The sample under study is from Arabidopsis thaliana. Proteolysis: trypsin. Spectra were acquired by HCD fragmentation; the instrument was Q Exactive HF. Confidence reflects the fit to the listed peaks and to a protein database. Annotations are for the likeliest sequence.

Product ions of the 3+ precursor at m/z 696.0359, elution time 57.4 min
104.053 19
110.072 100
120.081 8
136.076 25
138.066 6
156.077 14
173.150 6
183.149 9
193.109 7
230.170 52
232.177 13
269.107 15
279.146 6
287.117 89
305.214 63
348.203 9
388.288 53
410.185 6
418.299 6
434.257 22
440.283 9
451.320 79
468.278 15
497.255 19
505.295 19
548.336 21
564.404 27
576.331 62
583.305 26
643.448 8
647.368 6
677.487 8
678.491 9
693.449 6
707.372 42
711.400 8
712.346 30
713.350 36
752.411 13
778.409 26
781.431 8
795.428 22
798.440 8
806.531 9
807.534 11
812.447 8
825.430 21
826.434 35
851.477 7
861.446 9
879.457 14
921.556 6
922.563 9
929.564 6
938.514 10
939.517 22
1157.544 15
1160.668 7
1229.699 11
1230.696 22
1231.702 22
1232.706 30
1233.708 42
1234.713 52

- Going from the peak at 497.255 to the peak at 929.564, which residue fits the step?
  Observed 432.309, residue mass 432.302, matched to lysine (K) with a TMTpro tag.

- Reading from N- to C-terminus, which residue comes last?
  M (methionine).

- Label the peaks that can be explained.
  y2 +HM (287.117); y4 +PI (497.255); y5 +K[TMTpro] (929.564); b1 +[TMTpro]-E (434.257); b2 +A (505.295); b3 +A (576.331); b4 +M (707.372); b5 +A (778.409); b6 +T (879.457); b8 +YD (1157.544); b9++ +K[TMTpro] (795.428); y2-H2O (269.107); b6-H2O (861.446); a3 (548.336); int(PIH) (348.203); int(K[TMTpro]PI) (643.448); int(YDK[TMTpro]) (711.400); int(TYDK[TMTpro]) (812.447); imm. M (104.053); imm. H (110.072); imm. Y (136.076); intact tag (305.214)

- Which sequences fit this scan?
  1) [TMTpro]-EAAMATYDK[TMTpro]PIHM 99%